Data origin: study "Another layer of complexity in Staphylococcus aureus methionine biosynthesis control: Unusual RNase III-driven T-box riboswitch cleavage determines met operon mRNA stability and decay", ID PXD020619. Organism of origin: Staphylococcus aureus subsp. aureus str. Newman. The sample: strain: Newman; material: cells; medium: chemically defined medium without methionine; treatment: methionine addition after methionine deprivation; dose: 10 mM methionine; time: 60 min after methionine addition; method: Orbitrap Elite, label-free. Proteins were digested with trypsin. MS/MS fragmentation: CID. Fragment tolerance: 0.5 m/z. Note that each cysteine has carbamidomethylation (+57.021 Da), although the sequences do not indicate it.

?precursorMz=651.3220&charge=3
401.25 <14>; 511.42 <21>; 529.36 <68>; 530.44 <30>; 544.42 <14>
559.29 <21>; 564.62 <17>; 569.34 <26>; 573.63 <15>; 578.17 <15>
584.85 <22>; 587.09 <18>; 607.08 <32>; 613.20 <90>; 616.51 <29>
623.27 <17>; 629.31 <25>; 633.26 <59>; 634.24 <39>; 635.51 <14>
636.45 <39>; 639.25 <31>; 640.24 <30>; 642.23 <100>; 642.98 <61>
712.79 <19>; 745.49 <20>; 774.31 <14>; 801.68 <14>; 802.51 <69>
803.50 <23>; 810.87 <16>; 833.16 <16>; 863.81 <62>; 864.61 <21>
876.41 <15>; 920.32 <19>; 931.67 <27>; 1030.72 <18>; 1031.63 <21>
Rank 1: DSERKEFEECIQIIR
Estimated confidence: 99%
Monoisotopic mass: 1950.9469 Da
Mass error: -1.4 ppm
Share of listed intensity explained: 44%
Backbone bonds with an ion: 10 of 14
From protein: Heptaprenyl diphosphate synthase component II (hepT, A0A0H3K8L1)
Taxon: Staphylococcus aureus
Neutral mass: 1950.944 Da
Ions assigned:
401.25	y3
529.36	y4
642.23	y5
802.51	y6
931.67	y7
810.87	y12^2
613.20	y14^3
616.51	b5
745.49	b6
712.79	b11^2
833.16	b13^2
511.42	b8^2 or y4-H2O
530.44	y4+i
803.50	y6+i